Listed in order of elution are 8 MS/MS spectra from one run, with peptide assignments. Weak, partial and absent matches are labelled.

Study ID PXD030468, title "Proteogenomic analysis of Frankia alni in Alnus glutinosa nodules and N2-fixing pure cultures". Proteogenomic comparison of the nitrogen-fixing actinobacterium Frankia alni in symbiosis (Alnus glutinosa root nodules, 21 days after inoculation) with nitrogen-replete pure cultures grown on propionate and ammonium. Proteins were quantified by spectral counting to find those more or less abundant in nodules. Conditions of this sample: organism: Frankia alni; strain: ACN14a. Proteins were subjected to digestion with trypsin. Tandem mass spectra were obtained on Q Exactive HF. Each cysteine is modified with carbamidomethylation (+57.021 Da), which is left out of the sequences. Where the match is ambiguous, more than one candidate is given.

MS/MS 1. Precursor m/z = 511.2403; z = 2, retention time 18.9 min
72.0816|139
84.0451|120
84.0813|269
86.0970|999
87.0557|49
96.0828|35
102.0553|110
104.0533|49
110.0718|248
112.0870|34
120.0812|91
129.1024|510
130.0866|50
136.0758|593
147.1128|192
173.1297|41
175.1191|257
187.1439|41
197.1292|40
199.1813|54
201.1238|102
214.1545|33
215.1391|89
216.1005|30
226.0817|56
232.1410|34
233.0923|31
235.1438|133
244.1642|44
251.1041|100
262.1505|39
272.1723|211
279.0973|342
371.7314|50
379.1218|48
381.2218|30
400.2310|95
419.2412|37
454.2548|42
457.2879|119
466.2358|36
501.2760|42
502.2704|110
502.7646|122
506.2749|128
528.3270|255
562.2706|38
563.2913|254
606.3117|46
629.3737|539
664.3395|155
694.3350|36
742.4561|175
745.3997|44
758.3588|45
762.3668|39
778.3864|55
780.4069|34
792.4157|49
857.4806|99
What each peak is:
mz,ion
175.1191,y1+
563.2913,y5+
272.1723,y2+
664.3395,y6+
506.2749,y4+
84.0451,immonium E-H2O
102.0553,a1+
120.0812,immonium F
226.0817,b2-H2O+
778.3864,y7+
87.0557,immonium N
419.2412,y3+
112.0870,immonium R-NH3
216.1005,a2+
Proposed sequence: ENNTGSFPR (fairly high)
Mods: none | Formula: C42H64N14O16 | Observed mass: 1020.466 Da | Order not shown by the fragments: E1-N2

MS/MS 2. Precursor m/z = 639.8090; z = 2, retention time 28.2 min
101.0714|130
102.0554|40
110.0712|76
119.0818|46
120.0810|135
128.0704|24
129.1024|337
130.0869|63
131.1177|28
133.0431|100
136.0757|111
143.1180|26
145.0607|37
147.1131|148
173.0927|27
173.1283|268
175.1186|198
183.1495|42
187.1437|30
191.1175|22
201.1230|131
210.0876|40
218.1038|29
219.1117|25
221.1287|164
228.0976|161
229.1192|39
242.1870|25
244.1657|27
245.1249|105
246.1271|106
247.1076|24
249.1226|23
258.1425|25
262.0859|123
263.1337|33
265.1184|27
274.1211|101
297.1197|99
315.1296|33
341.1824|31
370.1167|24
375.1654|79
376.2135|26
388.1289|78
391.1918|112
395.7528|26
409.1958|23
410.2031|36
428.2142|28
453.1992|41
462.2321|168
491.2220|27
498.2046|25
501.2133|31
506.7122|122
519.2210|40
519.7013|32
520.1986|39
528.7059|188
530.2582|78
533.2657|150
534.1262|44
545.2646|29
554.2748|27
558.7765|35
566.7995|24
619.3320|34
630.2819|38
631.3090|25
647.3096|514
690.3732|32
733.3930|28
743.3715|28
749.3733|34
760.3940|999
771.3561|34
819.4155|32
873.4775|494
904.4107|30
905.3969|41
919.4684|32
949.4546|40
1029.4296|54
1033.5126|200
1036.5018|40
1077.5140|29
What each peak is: -
Proposed sequence: unassigned
Observed mass: 1277.603 Da

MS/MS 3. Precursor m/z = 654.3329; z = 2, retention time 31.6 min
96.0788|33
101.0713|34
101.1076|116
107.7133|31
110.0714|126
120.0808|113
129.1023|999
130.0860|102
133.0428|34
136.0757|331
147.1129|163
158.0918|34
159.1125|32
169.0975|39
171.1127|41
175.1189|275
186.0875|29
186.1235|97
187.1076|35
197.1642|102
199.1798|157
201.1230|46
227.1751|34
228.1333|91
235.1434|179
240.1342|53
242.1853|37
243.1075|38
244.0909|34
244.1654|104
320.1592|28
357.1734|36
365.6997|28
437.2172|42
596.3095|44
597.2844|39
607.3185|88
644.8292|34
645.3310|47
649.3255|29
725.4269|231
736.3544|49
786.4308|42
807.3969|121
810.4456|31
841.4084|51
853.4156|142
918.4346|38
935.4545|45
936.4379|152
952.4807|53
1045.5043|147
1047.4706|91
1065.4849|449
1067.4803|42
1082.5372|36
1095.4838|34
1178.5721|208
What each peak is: -
Proposed sequence: no peptide assigned
Observed mass: 1306.651 Da

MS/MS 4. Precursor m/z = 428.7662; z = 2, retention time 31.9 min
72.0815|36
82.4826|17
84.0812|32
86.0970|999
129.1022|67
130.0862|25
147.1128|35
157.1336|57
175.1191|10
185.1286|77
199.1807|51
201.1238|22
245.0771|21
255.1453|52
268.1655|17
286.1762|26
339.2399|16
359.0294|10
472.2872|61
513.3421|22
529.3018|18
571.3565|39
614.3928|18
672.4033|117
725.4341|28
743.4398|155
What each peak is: -
Proposed sequence: no peptide assigned
Observed mass: 855.518 Da

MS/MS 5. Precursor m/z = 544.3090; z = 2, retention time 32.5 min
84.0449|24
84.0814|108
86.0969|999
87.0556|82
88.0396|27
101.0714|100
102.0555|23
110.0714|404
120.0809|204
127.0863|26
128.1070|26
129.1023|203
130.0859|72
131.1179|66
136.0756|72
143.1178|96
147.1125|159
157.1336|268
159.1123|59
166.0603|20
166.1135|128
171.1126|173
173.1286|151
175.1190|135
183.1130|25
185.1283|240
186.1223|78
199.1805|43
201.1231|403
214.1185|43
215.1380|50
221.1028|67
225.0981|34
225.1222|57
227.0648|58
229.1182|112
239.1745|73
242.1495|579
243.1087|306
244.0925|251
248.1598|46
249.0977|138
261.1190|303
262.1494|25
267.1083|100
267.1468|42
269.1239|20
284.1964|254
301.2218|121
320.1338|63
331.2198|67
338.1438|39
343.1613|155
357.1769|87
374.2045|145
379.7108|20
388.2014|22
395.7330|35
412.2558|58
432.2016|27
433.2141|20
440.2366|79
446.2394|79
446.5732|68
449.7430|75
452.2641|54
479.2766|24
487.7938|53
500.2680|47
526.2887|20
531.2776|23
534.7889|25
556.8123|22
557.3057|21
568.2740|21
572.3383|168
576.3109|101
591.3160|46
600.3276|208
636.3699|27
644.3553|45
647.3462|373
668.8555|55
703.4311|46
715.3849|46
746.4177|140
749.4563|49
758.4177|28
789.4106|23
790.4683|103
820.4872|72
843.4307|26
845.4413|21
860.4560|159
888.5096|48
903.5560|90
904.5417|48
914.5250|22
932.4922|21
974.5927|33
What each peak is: -
Proposed sequence: unassigned
Observed mass: 1086.603 Da

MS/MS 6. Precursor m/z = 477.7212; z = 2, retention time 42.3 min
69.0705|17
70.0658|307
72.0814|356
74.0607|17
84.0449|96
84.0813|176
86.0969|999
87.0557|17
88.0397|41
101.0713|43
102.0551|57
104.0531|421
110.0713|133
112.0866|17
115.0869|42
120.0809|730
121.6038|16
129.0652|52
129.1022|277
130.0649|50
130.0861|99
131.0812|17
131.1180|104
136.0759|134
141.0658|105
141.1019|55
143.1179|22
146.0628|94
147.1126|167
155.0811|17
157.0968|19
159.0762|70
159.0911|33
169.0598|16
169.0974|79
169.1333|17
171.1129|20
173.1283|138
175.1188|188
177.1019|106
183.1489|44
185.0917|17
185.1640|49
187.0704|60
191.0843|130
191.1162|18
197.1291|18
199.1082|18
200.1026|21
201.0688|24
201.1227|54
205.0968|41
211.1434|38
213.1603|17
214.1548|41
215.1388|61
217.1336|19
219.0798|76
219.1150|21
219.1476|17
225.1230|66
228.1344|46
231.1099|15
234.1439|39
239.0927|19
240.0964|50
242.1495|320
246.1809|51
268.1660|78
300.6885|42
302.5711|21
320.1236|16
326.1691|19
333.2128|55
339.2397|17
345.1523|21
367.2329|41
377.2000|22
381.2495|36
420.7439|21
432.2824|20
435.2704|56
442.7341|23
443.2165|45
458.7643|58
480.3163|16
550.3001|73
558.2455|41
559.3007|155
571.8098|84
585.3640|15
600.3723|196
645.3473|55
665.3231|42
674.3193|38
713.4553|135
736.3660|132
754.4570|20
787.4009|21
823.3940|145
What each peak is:
mz,ion
86.0969,immonium L/I
120.0809,immonium F
104.0531,immonium M
175.1188,y1+
823.3940,y7+
736.3660,y6+
191.0843,a2+
219.0798,b2+
550.3001,y4+
435.2704,y3+
665.3231,y5+
88.0397,immonium D
201.0688,b2-H2O+
112.0866,immonium R-NH3
Proposed sequence: MSADDFIR (low); or MSADDFLR (low)
The sequence fits with Ile and with Leu.
Observed mass: 953.428 Da

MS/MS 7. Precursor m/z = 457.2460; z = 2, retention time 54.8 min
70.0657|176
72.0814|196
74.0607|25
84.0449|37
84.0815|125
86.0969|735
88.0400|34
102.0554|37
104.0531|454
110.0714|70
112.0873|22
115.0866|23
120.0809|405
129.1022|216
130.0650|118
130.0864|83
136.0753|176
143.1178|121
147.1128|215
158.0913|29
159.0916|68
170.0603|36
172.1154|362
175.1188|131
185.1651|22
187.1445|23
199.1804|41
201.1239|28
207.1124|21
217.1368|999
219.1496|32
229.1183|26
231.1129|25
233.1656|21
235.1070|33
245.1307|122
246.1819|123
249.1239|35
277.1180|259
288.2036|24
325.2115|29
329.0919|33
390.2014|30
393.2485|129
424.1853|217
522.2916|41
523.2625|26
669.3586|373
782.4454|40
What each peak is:
mz,ion
217.1368,a2+
86.0969,immonium L/I
104.0531,immonium M
120.0809,immonium F
669.3586,y5+
277.1180,internal FE
424.1853,internal FEF
129.1022,y1-H2O+
147.1128,y1+
72.0814,immonium V
393.2485,y3+
84.0815,immonium K-NH3
246.1819,y2+
245.1307,b2+
130.0864,y1-NH3+
522.2916,y4+
782.4454,y6+
102.0554,immonium E
84.0449,immonium E-H2O
249.1239,internal FE-CO
390.2014,internal LFE
Proposed sequence: MLFEFVK (fairly high)
Mods: none | Formula: C45H68N8O10S | Observed mass: 912.477 Da | Order not shown by the fragments: none

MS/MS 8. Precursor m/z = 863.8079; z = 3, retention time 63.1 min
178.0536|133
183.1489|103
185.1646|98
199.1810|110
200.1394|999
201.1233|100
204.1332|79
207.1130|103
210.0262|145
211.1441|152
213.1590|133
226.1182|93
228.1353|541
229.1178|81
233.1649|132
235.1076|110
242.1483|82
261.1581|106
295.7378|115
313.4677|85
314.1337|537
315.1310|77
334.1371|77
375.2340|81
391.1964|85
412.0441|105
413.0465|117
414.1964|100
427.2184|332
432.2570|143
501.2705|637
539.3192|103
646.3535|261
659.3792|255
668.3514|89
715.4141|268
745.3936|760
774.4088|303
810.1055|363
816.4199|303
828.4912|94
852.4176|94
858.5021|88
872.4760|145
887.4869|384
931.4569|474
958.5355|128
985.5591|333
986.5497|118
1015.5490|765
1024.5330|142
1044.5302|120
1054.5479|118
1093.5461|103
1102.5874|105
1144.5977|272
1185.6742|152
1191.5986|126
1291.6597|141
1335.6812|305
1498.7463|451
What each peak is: -
Proposed sequence: none found
Observed mass: 2588.402 Da